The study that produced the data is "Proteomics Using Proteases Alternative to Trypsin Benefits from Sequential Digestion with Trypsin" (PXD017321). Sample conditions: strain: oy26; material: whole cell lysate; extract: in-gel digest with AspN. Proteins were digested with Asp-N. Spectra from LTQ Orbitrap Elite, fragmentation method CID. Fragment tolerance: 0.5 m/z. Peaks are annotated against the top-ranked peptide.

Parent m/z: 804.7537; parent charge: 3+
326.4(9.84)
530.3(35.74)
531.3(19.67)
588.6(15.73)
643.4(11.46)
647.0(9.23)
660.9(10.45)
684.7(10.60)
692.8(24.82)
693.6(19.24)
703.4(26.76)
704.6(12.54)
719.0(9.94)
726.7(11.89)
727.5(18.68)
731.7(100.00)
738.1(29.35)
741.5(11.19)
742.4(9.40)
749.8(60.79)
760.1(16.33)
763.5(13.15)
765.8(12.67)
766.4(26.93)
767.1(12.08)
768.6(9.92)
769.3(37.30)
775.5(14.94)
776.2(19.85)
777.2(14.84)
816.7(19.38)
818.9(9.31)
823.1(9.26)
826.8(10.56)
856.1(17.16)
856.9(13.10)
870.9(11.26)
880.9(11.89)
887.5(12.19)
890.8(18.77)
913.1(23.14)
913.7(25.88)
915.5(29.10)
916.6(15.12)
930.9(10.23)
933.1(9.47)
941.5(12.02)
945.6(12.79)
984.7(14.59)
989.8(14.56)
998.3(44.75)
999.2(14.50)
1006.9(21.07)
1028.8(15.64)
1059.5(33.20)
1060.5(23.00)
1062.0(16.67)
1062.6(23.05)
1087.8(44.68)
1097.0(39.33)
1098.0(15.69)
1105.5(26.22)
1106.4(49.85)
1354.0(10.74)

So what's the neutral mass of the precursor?
The value is 2411.239 Da, the product of (m/z − 1.00728) and 3.

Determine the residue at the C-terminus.
Alanine (A).

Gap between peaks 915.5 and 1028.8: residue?
Between the peaks lies a gap of 113.3, matching leucine or isoleucine (L/I), for which the residue mass is 113.1.

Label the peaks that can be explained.
y7 = 703.4 | y9 +VL = 915.5 | y10 +L = 1028.8 | b8 = 1059.5 | b8++ = 530.3 | b10++ +PE = 643.4 | b11++ +V = 692.8 | b12++ +L = 749.8 | b16++ = 941.5 | b17++ +L = 998.3 | b18++ +K = 1062.0 | b19++ +S = 1105.5 | b15++ or y17-H2O++ = 913.1 | y7 M+1 = 704.6 | y9 M+1 = 916.6 | b8 M+1 = 1060.5

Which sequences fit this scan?
1. [Acetyl]-M[Oxidation]DKHFINDPEVLVLDGLKSLA: very high

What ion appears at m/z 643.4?
The ion b10++ accounts for m/z 643.4: the first 10 residues (MDKHFINDPE), charge 2+.

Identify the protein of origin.
Dihydroxyacetone kinase 1 (dak1, O13902), residues 1 to 21.